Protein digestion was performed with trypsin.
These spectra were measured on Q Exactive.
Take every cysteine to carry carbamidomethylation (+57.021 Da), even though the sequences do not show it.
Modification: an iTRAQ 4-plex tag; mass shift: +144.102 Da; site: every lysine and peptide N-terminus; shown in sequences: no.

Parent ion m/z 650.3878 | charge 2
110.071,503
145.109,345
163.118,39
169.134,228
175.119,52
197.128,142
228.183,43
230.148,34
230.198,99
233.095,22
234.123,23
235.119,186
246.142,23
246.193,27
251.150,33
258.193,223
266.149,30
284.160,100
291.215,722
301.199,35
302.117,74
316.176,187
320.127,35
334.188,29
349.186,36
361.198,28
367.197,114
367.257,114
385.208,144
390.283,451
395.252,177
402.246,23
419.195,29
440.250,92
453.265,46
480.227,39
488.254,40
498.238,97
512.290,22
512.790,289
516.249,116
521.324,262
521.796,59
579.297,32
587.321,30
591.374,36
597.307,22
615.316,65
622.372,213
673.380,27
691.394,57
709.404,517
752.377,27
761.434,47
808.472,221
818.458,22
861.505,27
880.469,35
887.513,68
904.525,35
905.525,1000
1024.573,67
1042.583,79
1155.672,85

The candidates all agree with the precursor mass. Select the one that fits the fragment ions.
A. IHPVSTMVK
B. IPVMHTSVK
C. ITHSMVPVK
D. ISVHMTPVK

Answer: A

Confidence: 99%
Fragment ions: {"905.525": "y(7)", "291.215": "y(1)", "709.404": "y(5)", "110.071": "immonium H", "390.283": "y(2)", "145.109": "intact tag", "512.790": "y(8)-H2O++", "521.324": "y(3)", "169.134": "PV-CO internal", "258.193": "b(1)", "808.472": "y(6)", "622.372": "y(4)", "235.119": "HP internal", "395.252": "b(2)", "385.208": "PVST internal", "197.128": "PV internal", "516.249": "PVSTM internal", "367.257": "a(2)", "284.160": "PVS internal", "230.198": "a(1)", "1042.583": "y(8)", "302.117": "STM-H2O internal", "887.513": "y(7)-H2O", "1024.573": "y(8)-H2O", "615.316": "PVSTMV internal", "521.796": "y(8)++", "691.394": "y(5)-H2O", "453.265": "y(7)++", "591.374": "b(4)", "320.127": "STM internal", "266.149": "PVS-H2O internal", "334.188": "HPV internal", "419.195": "VSTM internal", "233.095": "TM internal"}